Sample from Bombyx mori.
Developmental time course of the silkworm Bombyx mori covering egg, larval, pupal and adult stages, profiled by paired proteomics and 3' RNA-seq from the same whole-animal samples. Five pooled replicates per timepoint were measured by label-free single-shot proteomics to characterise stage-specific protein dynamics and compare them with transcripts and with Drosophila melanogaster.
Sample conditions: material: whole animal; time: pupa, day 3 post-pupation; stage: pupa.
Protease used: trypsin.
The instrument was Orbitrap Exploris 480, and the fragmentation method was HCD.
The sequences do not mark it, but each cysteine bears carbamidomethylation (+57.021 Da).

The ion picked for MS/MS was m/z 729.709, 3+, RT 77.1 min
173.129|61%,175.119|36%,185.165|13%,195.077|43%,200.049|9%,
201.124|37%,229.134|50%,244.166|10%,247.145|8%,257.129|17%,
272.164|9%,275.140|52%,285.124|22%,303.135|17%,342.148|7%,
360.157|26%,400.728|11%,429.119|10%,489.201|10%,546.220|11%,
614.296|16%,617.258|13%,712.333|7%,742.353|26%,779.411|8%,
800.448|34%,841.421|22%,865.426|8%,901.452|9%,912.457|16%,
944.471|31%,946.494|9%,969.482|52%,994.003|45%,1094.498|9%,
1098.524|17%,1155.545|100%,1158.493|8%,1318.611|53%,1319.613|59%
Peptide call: TVVSAGDREEITEPAICALR (prob. 0.90)
Chemical formula: C91H155N27O33S
Calculated mass: 2186.1001 Da
Explained intensity: 29%
Cleavages seen: 6 of 19
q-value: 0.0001
Residues the ladder does not order: T1-V2, S4-A5, G6-D7, R8-E13, P14-L19
Fragment assignments:
173.129|61% = a(2),175.119|36% = y(1),185.165|13% = none,195.077|43% = none,200.049|9% = none,
201.124|37% = b(2),229.134|50% = none,244.166|10% = none,247.145|8% = none,257.129|17% = none,
272.164|9% = none,275.140|52% = none,285.124|22% = none,303.135|17% = none,342.148|7% = none,
360.157|26% = none,400.728|11% = y(7)(2+),429.119|10% = none,489.201|10% = none,546.220|11% = none,
614.296|16% = none,617.258|13% = none,712.333|7% = none,742.353|26% = none,779.411|8% = y(13)(2+),
800.448|34% = y(7),841.421|22% = none,865.426|8% = y(15)(2+),901.452|9% = none,912.457|16% = y(8)-NH3,
944.471|31% = y(17)(2+),946.494|9% = none,969.482|52% = none,994.003|45% = y(18)(2+),1094.498|9% = none,
1098.524|17% = none,1155.545|100% = none,1158.493|8% = none,1318.611|53% = none,1319.613|59% = none